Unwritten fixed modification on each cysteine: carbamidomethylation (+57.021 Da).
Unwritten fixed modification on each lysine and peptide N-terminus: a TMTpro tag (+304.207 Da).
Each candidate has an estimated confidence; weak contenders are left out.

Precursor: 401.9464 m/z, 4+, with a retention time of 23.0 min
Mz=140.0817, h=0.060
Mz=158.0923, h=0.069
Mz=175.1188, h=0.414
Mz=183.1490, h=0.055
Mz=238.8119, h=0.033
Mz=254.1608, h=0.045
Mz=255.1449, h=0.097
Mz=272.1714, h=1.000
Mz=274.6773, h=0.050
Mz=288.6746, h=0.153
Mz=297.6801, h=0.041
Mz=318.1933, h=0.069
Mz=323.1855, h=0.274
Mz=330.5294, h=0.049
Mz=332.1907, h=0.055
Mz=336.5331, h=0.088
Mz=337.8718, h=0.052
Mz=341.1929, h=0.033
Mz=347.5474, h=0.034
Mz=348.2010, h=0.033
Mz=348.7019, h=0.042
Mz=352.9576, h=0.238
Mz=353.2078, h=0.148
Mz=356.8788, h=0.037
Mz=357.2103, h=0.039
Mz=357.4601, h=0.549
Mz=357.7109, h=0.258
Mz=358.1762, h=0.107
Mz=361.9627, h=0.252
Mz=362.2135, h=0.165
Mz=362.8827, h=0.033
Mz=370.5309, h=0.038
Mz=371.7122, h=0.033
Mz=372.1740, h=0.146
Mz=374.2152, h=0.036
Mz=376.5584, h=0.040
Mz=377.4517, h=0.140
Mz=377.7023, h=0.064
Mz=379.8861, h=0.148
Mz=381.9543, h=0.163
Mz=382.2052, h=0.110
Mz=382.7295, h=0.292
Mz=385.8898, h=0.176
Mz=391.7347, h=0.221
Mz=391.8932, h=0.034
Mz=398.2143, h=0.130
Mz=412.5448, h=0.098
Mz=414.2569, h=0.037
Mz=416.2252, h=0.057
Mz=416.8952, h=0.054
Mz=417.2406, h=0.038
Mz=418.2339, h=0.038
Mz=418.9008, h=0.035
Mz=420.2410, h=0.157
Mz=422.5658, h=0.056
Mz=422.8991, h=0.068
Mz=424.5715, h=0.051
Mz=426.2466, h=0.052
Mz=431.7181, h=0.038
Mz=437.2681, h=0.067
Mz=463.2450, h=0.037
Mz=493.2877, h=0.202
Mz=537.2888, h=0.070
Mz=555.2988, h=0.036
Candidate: DRS[Phospho]PIRGS[Phospho]PR
ID confidence: 0.99
PTMs: phosphorylation on S3 and phosphorylation on S8; Calculated mass: 1603.7558 Da; Error: +0.5 ppm; Backbone bonds with an ion: 6 of 9; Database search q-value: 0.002; From protein: Nuclear receptor coactivator 5 (NCOA5, Q9HCD5); Location: 27-36; Protein's organism: Homo sapiens
What each peak is:
| m/z | ion |
|---|---|
| 158.0923 | y1-NH3 |
| 175.1188 | y1 |
| 254.1608 | y2-H2O |
| 255.1449 | y2-NH3 |
| 272.1714 | y2 |
| 288.6746 | b2++ |
| 323.1855 | b3-H3PO4++ |
| 341.1929 | y3-H3PO4 |
| 370.5309 | b6+++ |
| 371.7122 | b4-H3PO4++ |
| 372.1740 | b3++ |
| 377.4517 | prec-H3PO4++++ |
| 377.7023 | prec-H3PO4++++ M+1 |
| 382.7295 | y7-H3PO4++ |
| 398.2143 | y4-H3PO4 |
| 420.2410 | b1 |
| 431.7181 | y7++ |

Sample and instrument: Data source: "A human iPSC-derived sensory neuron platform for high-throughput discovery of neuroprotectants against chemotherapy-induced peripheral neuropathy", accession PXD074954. The sample is from Homo sapiens. Sample details: run type: fraction series; extract: Fe-NTA phosphopeptide enrichment; fraction: 7. The peptides come from proteins digested with trypsin. How were the spectra acquired? On Orbitrap Ascend, using HCD.